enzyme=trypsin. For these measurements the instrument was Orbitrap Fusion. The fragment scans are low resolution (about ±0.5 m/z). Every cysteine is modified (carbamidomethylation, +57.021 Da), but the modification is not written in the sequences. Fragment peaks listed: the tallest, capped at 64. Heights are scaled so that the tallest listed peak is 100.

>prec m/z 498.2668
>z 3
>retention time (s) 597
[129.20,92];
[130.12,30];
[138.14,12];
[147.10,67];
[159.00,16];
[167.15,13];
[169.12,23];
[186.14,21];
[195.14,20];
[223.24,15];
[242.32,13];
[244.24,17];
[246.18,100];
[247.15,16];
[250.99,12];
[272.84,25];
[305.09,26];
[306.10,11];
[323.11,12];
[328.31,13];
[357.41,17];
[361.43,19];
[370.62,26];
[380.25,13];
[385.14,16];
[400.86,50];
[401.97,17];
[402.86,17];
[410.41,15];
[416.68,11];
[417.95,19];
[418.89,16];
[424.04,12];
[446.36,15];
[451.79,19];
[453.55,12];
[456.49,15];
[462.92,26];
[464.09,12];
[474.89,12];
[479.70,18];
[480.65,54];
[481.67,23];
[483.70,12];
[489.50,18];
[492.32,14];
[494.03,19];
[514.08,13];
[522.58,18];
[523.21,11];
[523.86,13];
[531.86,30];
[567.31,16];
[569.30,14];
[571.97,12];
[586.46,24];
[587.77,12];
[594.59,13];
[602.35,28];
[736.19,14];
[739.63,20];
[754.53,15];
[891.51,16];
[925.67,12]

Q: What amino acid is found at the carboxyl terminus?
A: K, lysine.

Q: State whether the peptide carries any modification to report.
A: Modifications to report: none.

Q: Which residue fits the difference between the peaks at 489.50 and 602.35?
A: Taking the difference yields 112.85, in agreement with leucine or isoleucine (L/I), residue mass 113.08.

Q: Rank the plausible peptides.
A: GQHGSSSLHIKDVK (very strong)

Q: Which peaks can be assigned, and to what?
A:
147.10,y1
246.18,y2
489.50,y4
602.35,y5
739.63,y6
514.08,y9^2
186.14,b2
323.11,b3
380.25,b4
754.53,b8
891.51,b9
446.36,b9^2
129.20,y1-18
169.12,b2-17
305.09,b3-18

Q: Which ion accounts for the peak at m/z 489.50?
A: m/z: 489.50 | Ion: y4 | Description: the last 4 residues (KDVK), charge 1+

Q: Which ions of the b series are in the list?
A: b2, b3, b4, b8 and b9.

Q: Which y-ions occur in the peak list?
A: y1, y2, y4, y5, y6 and y9.

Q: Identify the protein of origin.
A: Neural cell adhesion molecule 2 (NCAM2, O15394), residues 358 to 371.